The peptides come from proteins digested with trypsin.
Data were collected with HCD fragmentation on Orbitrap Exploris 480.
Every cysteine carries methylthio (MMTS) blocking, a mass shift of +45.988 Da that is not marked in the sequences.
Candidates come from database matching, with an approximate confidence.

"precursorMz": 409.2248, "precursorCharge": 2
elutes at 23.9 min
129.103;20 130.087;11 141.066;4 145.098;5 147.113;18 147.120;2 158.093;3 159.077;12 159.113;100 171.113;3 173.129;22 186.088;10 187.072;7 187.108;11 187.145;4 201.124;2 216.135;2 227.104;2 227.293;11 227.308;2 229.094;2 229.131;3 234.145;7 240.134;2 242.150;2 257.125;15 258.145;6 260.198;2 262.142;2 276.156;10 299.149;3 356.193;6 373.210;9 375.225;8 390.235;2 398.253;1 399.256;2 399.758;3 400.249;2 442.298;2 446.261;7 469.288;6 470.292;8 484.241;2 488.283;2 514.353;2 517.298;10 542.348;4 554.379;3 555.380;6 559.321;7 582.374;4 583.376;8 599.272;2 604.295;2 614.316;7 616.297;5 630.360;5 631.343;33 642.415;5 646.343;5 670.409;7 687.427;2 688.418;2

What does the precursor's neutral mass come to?
The value is 816.435 Da, the product of (m/z − 1.00728) and 2.

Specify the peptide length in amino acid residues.
It has 8 residues.

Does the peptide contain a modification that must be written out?
No, there is none to report.

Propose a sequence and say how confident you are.
SVNAAVEK
Assignment confidence: 99%

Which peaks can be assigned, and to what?
* 147.113 = y1
* 276.156 = y2
* 375.225 = y3
* 446.261 = y4
* 517.298 = y5
* 631.343 = y6
* 187.108 = b2
* 129.103 = y1-H2O
* 130.087 = y1-NH3
* 258.145 = y2-H2O
* 614.316 = y6-NH3
* 159.113 = a2
* 158.093 = NA-CO internal
* 171.113 = AV internal
* 186.088 = NA internal
* 242.150 = AAV internal
* 257.125 = NAA internal
* 356.193 = VNAA internal